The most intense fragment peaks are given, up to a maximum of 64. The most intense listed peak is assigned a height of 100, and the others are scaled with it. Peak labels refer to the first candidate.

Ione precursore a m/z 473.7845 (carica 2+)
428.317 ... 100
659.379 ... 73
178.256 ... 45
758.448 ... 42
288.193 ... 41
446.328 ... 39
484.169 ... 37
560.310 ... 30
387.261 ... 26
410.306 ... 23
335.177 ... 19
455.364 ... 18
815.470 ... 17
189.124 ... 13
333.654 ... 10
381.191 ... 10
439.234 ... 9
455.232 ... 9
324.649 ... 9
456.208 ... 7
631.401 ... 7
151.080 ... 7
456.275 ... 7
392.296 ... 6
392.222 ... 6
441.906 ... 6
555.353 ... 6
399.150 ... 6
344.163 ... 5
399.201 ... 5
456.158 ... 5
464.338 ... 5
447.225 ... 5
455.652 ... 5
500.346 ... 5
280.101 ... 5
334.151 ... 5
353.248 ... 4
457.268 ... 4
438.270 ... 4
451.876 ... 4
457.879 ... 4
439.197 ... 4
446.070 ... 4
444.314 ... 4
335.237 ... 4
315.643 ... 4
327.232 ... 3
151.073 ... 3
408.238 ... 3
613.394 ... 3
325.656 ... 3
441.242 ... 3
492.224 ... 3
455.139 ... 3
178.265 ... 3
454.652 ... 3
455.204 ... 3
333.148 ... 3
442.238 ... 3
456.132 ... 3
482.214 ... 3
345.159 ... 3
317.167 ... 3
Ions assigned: 189.124 = y2, 288.193 = y3, 387.261 = y4, 500.346 = y5, 447.225 = b4, 560.310 = b5, 659.379 = b6, 758.448 = b7, 815.470 = b8
Candidate: FIADLVVGL 99%
Theoretical neutral mass: 945.5535 Da
Cleavages seen: 5 of 8
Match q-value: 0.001
Precursor neutral mass: 945.554 Da

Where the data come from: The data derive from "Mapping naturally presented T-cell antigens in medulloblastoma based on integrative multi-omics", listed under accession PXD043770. organism=Homo sapiens. Recorded for this sample: material: brain tumor tissue; clinical group: medulloblastoma; extract: HLA class I immunoprecipitation (W6/32). Protease digestion: not performed. Note that the data were acquired on Orbitrap Fusion Lumos with CID fragmentation.